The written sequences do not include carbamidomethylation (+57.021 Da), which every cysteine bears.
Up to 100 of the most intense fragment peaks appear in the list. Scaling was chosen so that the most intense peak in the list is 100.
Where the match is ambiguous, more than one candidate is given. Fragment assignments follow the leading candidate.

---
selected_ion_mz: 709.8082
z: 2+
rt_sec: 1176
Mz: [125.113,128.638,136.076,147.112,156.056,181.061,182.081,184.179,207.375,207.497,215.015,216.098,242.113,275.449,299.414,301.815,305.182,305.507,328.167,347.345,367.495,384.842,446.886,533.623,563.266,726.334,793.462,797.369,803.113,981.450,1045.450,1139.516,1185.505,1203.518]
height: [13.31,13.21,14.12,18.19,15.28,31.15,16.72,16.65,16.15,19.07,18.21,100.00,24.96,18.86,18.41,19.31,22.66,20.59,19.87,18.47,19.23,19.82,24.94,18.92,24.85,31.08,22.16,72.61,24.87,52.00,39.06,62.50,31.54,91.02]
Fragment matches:
147.112	y1 +K
305.182	y3 +SA
563.266	y5 +EE
726.334	y6 +Y
797.369	y7 +A
1045.450	y9 +TM(ox)
1203.518	y11 +GT
216.098	b2 +SQ
981.450	y9-CH4SO
1139.516	y11-CH4SO
1185.505	y11-H2O
136.076	imm. Y
Leading candidate: SQGTTM(ox)AYEESAK (prob. 99%)
PTMs: oxidation on M6; Calculated monoisotopic mass: 1417.6031 Da; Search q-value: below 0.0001; Precursor neutral mass: 1417.602 Da; Residues the ladder does not order: S1-Q2, G3-T4, T5-M6, S11-A12

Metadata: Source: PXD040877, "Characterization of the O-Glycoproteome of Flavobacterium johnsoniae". The biological source of the sample is Flavobacterium johnsoniae UW101. Conditions of this sample: strain: UW101; extract: SDS-PAGE gel bands, trypsin digest. Protease: trypsin. Measured on Orbitrap Fusion Lumos.